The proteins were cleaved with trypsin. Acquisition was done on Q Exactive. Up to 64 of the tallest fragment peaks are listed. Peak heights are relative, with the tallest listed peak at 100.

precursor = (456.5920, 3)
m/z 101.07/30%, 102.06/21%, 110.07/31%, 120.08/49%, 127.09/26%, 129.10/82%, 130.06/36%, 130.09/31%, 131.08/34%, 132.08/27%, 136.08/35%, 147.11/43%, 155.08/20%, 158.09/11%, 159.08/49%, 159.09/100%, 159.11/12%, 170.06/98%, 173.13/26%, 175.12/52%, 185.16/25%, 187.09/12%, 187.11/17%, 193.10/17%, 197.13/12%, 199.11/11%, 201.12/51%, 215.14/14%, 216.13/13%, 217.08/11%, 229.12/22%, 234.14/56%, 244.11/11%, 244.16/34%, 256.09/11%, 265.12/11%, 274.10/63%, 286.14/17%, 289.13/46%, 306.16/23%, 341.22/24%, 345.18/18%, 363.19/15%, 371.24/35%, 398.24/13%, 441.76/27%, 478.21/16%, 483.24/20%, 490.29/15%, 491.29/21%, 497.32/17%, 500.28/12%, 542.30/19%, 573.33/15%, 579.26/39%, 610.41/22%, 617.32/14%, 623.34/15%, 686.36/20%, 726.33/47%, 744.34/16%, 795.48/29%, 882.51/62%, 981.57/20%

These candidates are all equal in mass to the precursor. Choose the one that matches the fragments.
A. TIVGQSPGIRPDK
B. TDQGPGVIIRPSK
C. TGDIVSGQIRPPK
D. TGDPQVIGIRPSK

Result: C, TGDIVSGQIRPPK.

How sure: confident
Labelled peaks:
imm Q: 101.07
y1-H2O: 129.10
y1-NH3: 130.09
a2: 131.08
y1: 147.11
b2: 159.08
y2: 244.16
b3-H2O: 256.09
b3: 274.10
GDI internal: 286.14
y3: 341.22
y7²⁺: 398.24
y8²⁺: 441.76
y9²⁺: 491.29
y4: 497.32
y5: 610.41
y7: 795.48
y8: 882.51
y9: 981.57